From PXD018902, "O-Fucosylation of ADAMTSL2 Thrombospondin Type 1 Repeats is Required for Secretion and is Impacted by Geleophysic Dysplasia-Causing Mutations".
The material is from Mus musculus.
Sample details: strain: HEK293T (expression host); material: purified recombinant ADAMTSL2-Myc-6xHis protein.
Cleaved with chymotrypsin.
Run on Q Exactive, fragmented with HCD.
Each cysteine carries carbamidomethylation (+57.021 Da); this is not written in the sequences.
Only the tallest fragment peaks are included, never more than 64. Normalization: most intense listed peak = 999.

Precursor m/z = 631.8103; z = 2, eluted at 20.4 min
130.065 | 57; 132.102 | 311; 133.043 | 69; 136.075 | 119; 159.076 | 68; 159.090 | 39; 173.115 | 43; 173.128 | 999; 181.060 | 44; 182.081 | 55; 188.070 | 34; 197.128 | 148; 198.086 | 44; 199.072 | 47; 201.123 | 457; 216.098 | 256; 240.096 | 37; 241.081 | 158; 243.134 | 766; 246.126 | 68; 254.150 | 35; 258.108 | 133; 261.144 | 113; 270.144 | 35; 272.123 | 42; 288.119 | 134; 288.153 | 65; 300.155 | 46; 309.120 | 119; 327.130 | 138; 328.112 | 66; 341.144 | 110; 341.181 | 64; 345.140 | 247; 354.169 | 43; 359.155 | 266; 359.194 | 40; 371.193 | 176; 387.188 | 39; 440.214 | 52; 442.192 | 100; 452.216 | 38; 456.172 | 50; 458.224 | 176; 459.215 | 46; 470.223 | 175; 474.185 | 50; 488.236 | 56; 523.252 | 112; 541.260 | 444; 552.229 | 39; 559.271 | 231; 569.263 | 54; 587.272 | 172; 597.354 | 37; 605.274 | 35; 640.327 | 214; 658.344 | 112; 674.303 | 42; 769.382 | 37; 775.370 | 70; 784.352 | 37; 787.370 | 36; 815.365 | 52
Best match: TVSAEAVESQEL (confidence 0.99)
PTMs: none; Calculated mass: 1261.6038 Da; Error: +1.8 ppm; Share of listed intensity explained: 77%; Backbone bonds with an ion: 9 of 11; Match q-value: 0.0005; Protein match: Alpha-2-macroglobulin (A2M, Q7SIH1); Protein positions: 872-883; Neutral mass: 1261.606 Da; Order not fixed by the main ion series: T1-V2, S9-Q10
Fragment annotation:
132.102	y1+
159.076	int. SA
173.128	a2+
198.086	int. SQ-H2O
201.123	b2+
216.098	int. SQ
240.096	int. QE-H2O
243.134	y2-H2O+
258.108	int. QE
261.144	y2+
270.144	b3-H2O+
272.123	int. AEA
288.119	int. SAE
288.153	b3+
300.155	int. EAV
327.130	int. ESQ-H2O
341.181	b4-H2O+
345.140	int. ESQ
359.155	int. SAEA
359.194	b4+
371.193	y3-H2O+
387.188	int. VSAE
458.224	y4-H2O+
459.215	y4-NH3+
470.223	b5-H2O+
474.185	int. ESQE
488.236	b5+
541.260	b6-H2O+
559.271	b6+
587.272	y5-H2O+
605.274	y5+
640.327	b7-H2O+
658.344	b7+
769.382	b8-H2O+
775.370	y7+
787.370	b8+